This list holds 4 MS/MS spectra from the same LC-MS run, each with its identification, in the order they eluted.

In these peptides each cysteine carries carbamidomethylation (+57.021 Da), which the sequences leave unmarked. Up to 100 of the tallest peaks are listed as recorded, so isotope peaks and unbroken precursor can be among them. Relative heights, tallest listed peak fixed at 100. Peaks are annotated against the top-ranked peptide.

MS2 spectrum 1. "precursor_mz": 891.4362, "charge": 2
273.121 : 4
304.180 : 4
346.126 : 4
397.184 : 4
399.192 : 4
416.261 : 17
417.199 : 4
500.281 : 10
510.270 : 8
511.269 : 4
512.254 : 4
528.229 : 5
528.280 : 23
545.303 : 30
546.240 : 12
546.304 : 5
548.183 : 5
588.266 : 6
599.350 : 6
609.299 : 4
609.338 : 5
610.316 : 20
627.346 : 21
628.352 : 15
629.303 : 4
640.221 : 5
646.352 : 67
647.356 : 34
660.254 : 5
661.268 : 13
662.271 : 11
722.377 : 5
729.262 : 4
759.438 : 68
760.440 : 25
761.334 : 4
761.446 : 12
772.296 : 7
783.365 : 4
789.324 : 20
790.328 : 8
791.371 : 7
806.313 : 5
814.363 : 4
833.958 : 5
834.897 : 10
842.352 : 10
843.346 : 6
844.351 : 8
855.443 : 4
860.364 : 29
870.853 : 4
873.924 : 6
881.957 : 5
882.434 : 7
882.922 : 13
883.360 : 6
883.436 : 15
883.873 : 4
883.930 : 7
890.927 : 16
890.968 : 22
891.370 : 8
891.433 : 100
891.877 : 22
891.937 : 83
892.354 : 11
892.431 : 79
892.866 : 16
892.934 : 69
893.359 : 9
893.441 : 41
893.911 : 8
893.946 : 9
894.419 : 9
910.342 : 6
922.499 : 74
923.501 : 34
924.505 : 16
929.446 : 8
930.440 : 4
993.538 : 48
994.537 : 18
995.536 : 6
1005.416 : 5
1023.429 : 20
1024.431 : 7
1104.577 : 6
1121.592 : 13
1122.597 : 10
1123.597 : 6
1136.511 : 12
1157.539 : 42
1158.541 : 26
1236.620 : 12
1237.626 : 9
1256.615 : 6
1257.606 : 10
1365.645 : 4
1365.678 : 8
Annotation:
  416.261 y3
  545.303 y4
  646.352 y5
  759.438 y6
  922.499 y7
  993.538 y8
  1121.592 y9
  1236.620 y10
  1365.678 y11
  791.371 y13 2+
  834.897 y14 2+
  417.199 b4
  546.240 b5
  661.268 b6
  789.324 b7
  860.364 b8
  1023.429 b9
  1136.511 b10
  528.280 y4-NH3
  1104.577 y9-NH3
  399.192 b4-H2O
  528.229 b5-H2O
  772.296 b7-NH3
  842.352 b8-H2O
  1005.416 b9-H2O
  761.334 a7
  882.434 precursor-H2O 2+
  882.922 precursor-NH3 2+
  891.433 precursor 2+
  346.126 internal-SEE
  546.304 y4 M+1
  647.356 y5 M+1
  662.271 b6 M+1
  760.440 y6 M+1
  761.446 y6 M+2
  790.328 b7 M+1
  891.937 precursor 2+ M+1
  892.431 precursor 2+ M+2
  892.934 precursor 2+ M+3
  923.501 y7 M+1
  924.505 y7 M+2
  994.537 y8 M+1
  995.536 y8 M+2
  1024.431 b9 M+1
  1122.597 y9 M+1
  1123.597 y9 M+2
  1237.626 y10 M+1
Ranking: {"LSSEEDQAYITEIQR": "99%"}
Mods: none
Molecular formula: C75H120N20O30
Share of listed intensity explained: 68%
Bonds covered: 11 of 14

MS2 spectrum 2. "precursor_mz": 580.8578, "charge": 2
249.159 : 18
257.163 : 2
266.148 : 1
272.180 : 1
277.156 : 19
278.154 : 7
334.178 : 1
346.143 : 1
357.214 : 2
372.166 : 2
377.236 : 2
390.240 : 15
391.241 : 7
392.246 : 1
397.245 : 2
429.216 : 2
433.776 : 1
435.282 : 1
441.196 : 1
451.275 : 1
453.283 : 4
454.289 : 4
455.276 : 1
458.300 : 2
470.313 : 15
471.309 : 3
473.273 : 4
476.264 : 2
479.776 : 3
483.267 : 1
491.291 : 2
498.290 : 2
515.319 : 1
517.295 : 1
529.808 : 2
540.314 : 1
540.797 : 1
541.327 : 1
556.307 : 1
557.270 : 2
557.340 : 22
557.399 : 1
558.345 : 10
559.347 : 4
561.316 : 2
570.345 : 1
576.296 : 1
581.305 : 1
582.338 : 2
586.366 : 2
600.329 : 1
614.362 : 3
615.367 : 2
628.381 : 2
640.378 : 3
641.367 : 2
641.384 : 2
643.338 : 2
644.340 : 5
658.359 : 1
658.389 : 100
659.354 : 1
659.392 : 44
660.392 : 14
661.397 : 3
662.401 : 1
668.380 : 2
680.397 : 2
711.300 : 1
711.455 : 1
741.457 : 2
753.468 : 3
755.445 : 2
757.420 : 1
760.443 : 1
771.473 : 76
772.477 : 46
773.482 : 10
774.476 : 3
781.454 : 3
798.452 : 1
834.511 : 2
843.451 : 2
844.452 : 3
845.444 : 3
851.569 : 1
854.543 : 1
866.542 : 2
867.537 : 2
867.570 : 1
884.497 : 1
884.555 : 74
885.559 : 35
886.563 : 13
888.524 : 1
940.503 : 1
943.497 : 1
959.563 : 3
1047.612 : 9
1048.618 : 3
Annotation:
  470.313 y4
  557.340 y5
  658.389 y6
  771.473 y7
  884.555 y8
  1047.612 y9
  277.156 b2
  390.240 b3
  257.163 y2-NH3
  453.283 y4-NH3
  540.314 y5-NH3
  640.378 y6-H2O
  641.367 y6-NH3
  753.468 y7-H2O
  377.236 y7-H2O 2+
  866.542 y8-H2O
  867.537 y8-NH3
  433.776 y8-H2O 2+
  586.366 b5-H2O
  249.159 a2
  391.241 b3 M+1
  392.246 b3 M+2
  558.345 y5 M+1
  559.347 y5 M+2
  641.384 y6-H2O M+1
  659.392 y6 M+1
  660.392 y6 M+2
  661.397 y6 M+3
  772.477 y7 M+1
  773.482 y7 M+2
  885.559 y8 M+1
  886.563 y8 M+2
  1048.618 y9 M+1
Ranking: {"LYLITSPVVR": "99%"}
Mods: none
Molecular formula: C55H93N13O14
Share of listed intensity explained: 82%
Bonds covered: 6 of 9

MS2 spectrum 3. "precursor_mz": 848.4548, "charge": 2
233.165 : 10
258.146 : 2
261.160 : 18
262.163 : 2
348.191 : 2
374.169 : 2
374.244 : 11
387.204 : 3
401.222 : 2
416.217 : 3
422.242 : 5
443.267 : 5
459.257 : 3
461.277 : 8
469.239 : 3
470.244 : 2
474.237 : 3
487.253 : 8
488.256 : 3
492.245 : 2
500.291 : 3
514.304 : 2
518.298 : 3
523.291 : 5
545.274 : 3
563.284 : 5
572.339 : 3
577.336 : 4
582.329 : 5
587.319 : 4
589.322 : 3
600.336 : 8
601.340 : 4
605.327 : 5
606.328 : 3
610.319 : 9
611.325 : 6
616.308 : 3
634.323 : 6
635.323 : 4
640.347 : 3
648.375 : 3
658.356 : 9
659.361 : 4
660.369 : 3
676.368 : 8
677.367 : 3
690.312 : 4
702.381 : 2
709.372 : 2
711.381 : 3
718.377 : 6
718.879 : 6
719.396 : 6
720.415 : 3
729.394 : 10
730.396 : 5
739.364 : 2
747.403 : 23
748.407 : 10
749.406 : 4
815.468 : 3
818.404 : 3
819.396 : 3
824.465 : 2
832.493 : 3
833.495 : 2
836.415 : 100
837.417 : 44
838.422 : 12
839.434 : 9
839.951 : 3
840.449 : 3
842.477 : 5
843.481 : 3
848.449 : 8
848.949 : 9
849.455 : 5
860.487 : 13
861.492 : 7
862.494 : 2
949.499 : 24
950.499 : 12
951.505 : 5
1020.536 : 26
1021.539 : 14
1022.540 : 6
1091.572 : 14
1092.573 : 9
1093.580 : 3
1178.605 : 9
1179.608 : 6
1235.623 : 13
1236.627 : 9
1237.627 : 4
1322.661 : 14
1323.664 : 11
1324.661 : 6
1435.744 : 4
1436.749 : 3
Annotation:
  422.242 y3
  523.291 y4
  610.319 y5
  739.364 y6
  836.415 y7
  949.499 y8
  1020.536 y9
  1091.572 y10
  1178.605 y11
  1235.623 y12
  1322.661 y13
  1435.744 y14
  718.377 y14 2+
  261.160 b2
  374.244 b3
  461.277 b4
  518.298 b5
  605.327 b6
  676.368 b7
  747.403 b8
  860.487 b9
  258.146 y2-NH3
  818.404 y7-H2O
  819.396 y7-NH3
  709.372 y14-H2O 2+
  443.267 b4-H2O
  500.291 b5-H2O
  587.319 b6-H2O
  658.356 b7-H2O
  729.394 b8-H2O
  842.477 b9-H2O
  233.165 a2
  577.336 a6
  648.375 a7
  832.493 a9
  848.449 precursor 2+
  348.191 internal-FLS
  690.312 internal-PESTFQ
  262.163 b2 M+1
  606.328 b6 M+1
  611.325 y5 M+1
  659.361 b7-H2O M+1
  660.369 b7-H2O M+2
  677.367 b7 M+1
  718.879 y14 2+ M+1
  730.396 b8-H2O M+1
  748.407 b8 M+1
  749.406 b8 M+2
  833.495 a9 M+1
  837.417 y7 M+1
  838.422 y7 M+2
  843.481 b9-H2O M+1
  848.949 precursor 2+ M+1
  849.455 precursor 2+ M+2
  861.492 b9 M+1
  862.494 b9 M+2
  950.499 y8 M+1
  951.505 y8 M+2
  1021.539 y9 M+1
  1022.540 y9 M+2
  1092.573 y10 M+1
  1093.580 y10 M+2
  1179.608 y11 M+1
  1236.627 y12 M+1
  1237.627 y12 M+2
  1323.664 y13 M+1
  1324.661 y13 M+2
  1436.749 y14 M+1
Ranking: {"LFLSGSAALPESTFQK": "99%"}
Mods: none
Molecular formula: C78H122N18O24
Share of listed intensity explained: 84%
Bonds covered: 12 of 15
Source protein: Uncharacterized protein (XAT740_LOCUS41303, A0A815VDK6)

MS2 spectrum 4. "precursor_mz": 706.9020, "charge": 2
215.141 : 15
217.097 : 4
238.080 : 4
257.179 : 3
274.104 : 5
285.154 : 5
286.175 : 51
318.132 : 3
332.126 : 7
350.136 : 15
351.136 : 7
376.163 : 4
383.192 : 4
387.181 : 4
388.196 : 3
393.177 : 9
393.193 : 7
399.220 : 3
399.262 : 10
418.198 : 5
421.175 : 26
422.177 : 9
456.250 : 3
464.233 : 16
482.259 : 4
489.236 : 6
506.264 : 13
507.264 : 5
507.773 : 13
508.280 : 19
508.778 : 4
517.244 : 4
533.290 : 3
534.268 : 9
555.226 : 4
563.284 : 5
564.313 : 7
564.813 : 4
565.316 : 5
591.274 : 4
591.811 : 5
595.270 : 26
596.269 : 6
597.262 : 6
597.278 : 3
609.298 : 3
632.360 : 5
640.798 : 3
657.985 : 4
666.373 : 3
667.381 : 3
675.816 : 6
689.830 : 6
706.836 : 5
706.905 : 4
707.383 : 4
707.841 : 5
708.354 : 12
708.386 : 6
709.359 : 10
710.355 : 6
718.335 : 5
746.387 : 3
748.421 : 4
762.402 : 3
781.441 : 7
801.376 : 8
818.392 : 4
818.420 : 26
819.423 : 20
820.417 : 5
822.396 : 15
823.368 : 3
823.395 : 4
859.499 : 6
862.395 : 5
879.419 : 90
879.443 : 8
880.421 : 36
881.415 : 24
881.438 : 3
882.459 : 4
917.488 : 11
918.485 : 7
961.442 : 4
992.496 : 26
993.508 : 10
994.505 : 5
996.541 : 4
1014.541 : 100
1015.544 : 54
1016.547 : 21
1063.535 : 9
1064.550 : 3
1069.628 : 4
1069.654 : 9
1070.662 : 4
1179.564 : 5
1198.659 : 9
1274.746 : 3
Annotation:
  533.290 y4
  632.360 y5
  818.420 y7
  917.488 y8
  1014.541 y9
  507.773 y9 2+
  564.313 y10 2+
  1198.659 y11
  215.141 b2
  286.175 b3
  399.262 b4
  781.441 b8
  996.541 y9-H2O
  706.905 precursor 2+
  383.192 internal-PVGE
  482.259 internal-PVGEV
  564.813 y10 2+ M+1
  565.316 y10 2+ M+2
  819.423 y7 M+1
  918.485 y8 M+1
  1015.544 y9 M+1
  1016.547 y9 M+2
Ranking: {"TLALPVGEVMLNR": "99%"}
Mods: none
Molecular formula: C62H109N17O18S
Share of listed intensity explained: 37%
Bonds covered: 7 of 12
Apparently also in the isolation window: FSDAIGNIMASMR, charge 2, m/z 706.84; its peaks: b3 350.136, y3 393.193, b4 421.175, b6 591.274, y5 595.270, y6 708.354, y7 822.396, y8 879.419, y9 992.496, y10 1063.535

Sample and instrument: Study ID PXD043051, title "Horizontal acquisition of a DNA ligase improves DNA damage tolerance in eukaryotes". Sampled organism(s): Adineta vaga. Recorded for this sample: material: whole animal soluble protein extract. The protein sample was treated with trypsin for digestion. The data come from timsTOF Pro.